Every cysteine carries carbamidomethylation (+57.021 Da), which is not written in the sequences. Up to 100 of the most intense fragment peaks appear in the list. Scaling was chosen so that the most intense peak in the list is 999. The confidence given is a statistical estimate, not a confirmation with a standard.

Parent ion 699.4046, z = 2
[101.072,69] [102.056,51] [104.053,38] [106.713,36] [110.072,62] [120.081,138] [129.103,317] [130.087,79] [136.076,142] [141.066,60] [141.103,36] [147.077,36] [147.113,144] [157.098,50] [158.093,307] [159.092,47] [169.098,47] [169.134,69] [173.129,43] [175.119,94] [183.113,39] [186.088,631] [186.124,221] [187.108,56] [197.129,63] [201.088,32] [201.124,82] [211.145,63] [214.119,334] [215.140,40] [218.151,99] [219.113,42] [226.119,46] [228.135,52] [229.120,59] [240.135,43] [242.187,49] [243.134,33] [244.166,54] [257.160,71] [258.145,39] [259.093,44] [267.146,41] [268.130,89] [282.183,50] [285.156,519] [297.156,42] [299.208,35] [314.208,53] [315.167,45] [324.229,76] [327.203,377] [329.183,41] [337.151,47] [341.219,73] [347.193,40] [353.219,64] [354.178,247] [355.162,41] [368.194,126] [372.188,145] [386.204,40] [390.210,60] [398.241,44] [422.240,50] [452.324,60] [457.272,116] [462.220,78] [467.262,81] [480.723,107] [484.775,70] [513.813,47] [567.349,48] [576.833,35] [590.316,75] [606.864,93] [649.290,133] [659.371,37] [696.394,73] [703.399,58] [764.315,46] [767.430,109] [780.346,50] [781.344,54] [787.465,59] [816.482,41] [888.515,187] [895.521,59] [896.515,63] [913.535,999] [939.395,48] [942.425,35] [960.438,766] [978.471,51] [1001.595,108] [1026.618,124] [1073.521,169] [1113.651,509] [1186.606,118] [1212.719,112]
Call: NAVSLPLLKDEAK
Estimated confidence: very strong, 99%
Not ruled out: none
PTMs: none
Formula: C62H108N16O20
Calculated mass: 1396.7926 Da
Explained intensity: 53%
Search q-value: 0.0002
From protein: Purple acid phosphatase (LOC116307841, A0A6P8J307)
Neutral mass: 1396.795 Da
Order not fixed by the main ion series: N1-A2
Ion assignments: y1 (147.113); y2 (218.151); y3 (347.193); y4 (462.220); y5 (590.316); y6 (703.399); y7 (816.482); y8 (913.535); y8(2+) (457.272); y9 (1026.618); y9(2+) (513.813); y10 (1113.651); y11 (1212.719); y11(2+) (606.864); b2 (186.088); b3 (285.156); b4 (372.188); y1-18 (129.103); y1-17 (130.087); y2-17 (201.124); y3-18 (329.183); y8-18 (895.521); y8-17 (896.515); b3-18 (267.146); b3-17 (268.130); b4-18 (354.178); b4-17 (355.162); b5-18 (467.262); a2 (158.093); a3 (257.160); internal VS-18 (169.098); internal VS (187.108); internal EA (201.088); internal LP (211.145); internal AVS-18 (240.135); internal LK (242.187); internal AVS (258.145); internal LPL (324.229); internal PLLK (452.324); internal PLLKD (567.349); internal PLLKDE (696.394); imm(E) (102.056)

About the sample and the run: The sample was obtained from Actinia fragacea. Sample details: extract: SDT buffer protein extract, trypsin digest. Proteolysis was carried out with trypsin. Mass spectrometer: Q Exactive HF. Fragmentation method: HCD.